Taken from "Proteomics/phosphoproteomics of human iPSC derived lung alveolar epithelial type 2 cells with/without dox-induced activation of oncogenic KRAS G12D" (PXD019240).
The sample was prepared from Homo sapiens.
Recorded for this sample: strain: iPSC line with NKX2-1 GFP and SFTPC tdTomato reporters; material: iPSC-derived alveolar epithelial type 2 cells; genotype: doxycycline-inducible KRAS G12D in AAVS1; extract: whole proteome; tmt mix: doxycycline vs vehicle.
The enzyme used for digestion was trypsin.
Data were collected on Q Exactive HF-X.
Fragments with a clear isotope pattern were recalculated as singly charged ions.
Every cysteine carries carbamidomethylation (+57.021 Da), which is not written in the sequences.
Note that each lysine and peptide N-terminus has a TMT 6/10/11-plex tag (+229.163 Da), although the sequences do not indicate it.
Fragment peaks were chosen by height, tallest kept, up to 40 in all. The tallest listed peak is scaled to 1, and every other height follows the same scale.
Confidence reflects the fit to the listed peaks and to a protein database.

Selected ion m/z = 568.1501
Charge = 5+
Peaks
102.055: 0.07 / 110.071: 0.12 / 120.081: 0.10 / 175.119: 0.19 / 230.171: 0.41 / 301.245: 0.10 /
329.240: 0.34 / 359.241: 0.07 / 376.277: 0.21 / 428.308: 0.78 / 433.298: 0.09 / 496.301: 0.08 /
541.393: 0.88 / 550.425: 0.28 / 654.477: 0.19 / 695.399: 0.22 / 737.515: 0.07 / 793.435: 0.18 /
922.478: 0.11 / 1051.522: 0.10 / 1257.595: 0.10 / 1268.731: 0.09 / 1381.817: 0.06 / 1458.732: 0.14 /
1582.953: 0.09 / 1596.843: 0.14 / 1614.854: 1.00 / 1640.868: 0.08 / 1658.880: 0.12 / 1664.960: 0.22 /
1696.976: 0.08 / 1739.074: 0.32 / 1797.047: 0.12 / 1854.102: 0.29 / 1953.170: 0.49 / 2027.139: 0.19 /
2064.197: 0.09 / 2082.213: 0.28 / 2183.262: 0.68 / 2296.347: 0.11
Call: VVLLTEVDKLTKDAQHALR [0.99]
Calculated mass: 2835.7154 Da | Matched intensity: 64% | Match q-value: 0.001 | Protein match: Replication factor C subunit 3 (RFC3, P40938) | Protein positions: 131-149 | Species: Homo sapiens | Precursor neutral mass: 2835.714 Da
Marked peaks:
102.055 E immonium
110.071 H immonium
175.119 y1
230.171 whole tag
301.245 a1
329.240 b1
359.241 y3
428.308 b2
496.301 y4
541.393 b3
654.477 b4
695.399 y6
737.515 b5-H2O
1268.731 y9
1381.817 y10
1739.074 y11
1854.102 y12
1953.170 y13
2064.197 y14-H2O
2082.213 y14
2183.262 y15
2296.347 y16